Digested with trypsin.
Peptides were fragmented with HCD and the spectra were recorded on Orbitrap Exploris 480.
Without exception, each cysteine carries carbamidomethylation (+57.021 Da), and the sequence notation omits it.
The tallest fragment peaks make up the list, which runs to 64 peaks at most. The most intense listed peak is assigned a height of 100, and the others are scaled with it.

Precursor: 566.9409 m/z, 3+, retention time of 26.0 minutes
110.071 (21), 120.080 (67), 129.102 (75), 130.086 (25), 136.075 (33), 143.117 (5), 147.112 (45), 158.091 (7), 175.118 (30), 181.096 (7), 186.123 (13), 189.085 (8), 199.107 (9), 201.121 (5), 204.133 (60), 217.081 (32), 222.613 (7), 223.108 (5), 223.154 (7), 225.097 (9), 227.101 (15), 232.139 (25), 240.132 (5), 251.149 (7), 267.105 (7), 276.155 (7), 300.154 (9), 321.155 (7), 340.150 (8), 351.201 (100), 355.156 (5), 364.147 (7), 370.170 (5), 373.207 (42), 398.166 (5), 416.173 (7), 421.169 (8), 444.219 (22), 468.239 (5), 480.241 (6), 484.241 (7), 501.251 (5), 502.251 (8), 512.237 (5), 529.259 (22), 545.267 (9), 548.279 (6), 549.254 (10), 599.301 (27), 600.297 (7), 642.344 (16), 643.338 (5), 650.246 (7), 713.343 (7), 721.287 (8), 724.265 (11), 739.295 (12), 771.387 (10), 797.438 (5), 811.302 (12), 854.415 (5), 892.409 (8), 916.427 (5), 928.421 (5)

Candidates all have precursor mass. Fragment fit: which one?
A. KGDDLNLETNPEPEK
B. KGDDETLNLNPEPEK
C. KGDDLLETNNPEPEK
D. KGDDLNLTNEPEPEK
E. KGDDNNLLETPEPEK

Select C (KGDDLLETNNPEPEK). b and y ions with a match: 10 for A, 9 for B, 12 for C, 9 for D and 8 for E.

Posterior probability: 99%
Fragment annotation: 129.102 [y1-H2O], 130.086 [y1-NH3], 147.112 [y1], 186.123 [b2], 276.155 [y2], 300.154 [y5++], 373.207 [y3], 398.166 [b4-H2O], 416.173 [b4], 484.241 [y4-H2O], 502.251 [y4], 512.237 [b5-NH3], 529.259 [b5], 599.301 [y5], 642.344 [b6], 713.343 [y6], 771.387 [b7], 854.415 [b8-H2O]